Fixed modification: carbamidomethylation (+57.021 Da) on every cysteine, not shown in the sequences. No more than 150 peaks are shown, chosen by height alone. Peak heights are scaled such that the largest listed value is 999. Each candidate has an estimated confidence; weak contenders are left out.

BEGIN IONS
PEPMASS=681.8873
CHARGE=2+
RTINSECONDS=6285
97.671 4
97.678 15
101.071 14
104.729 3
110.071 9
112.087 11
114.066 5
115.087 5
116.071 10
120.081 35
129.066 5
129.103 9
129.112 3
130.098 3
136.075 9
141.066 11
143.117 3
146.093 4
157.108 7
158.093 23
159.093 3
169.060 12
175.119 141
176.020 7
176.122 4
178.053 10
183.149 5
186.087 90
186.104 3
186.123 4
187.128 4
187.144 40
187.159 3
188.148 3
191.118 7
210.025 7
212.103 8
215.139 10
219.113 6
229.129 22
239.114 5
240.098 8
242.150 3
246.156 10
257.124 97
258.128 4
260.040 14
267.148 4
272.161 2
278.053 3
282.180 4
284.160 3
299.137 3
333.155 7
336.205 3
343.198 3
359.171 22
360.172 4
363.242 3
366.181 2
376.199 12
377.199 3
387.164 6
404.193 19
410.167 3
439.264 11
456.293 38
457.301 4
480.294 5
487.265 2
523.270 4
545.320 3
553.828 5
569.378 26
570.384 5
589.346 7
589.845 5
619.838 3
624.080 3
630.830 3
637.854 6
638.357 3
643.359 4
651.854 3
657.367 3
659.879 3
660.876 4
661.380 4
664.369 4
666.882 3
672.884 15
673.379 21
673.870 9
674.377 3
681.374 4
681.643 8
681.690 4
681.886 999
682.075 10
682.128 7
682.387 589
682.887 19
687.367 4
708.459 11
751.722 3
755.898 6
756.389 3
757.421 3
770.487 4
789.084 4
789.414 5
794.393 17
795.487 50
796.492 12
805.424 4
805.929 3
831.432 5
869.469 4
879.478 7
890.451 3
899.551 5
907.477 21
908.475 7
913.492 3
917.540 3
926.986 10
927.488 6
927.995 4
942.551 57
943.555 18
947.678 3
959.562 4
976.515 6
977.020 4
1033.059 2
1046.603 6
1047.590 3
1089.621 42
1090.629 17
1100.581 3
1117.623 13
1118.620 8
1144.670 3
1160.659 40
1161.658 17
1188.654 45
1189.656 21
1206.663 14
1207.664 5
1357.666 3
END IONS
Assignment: ANAFFSRLPIAR
Chance of being right: 0.99
PTMs: none
Bonds covered: 8 of 11
Residues whose order the peaks leave open: A1-N2, F5-S6, P9-I10
Peak annotations:
- 112.09: R-17 immonium
- 120.08: F immonium
- 129.11: R immonium
- 157.11: y(1)-18
- 158.09: a(2)
- 169.06: b(2)-17
- 175.12: y(1)
- 176.12: y(1) iso1
- 186.09: b(2)
- 191.12: AF-28 internal
- 219.11: AF internal
- 229.13: a(3)
- 239.11: b(3)-18
- 240.10: b(3)-17
- 246.16: y(2)
- 257.12: b(3)
- 258.13: b(3) iso1
- 282.18: PIA internal
- 333.16: NAF internal
- 363.24: y(6)^2
- 366.18: AFF internal
- 376.20: a(4)
- 377.20: a(4) iso1
- 387.16: b(4)-17
- 404.19: b(4)
- 439.26: y(4)-17
- 456.29: y(4)
- 457.30: y(4) iso1
- 480.29: y(8)^2
- 553.83: y(9)^2
- 569.38: y(5)
- 570.38: y(5) iso1
- 589.35: y(10)^2
- 589.85: y(10)^2 iso1
- 637.85: y(11)-17^2
- 638.36: y(11)-17^2 iso1
- 672.88: parent-18^2
- 673.38: parent-17^2
- 681.89: parent^2
- 682.39: parent^2 iso1
- 682.89: parent^2 iso2
- 794.39: b(7)
- 795.49: y(7)-17
- 796.49: y(7)-17 iso1
- 879.48: a(8)
- 890.45: b(8)-17
- 907.48: b(8)
- 908.48: b(8) iso1
- 942.55: y(8)-17
- 943.56: y(8)-17 iso1
- 1089.62: y(9)-17
- 1090.63: y(9)-17 iso1
- 1100.58: b(10)-17
- 1117.62: b(10)
- 1118.62: b(10) iso1
- 1160.66: y(10)-17
- 1161.66: y(10)-17 iso1
- 1188.65: b(11)
- 1189.66: b(11) iso1

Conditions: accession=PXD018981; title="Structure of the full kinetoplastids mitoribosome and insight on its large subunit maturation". Species in the dataset: Leishmania tarentolae and Trypanosoma cruzi cruzi. Digest: trypsin. The measurements used Q Exactive as the mass spectrometer and HCD for fragmentation.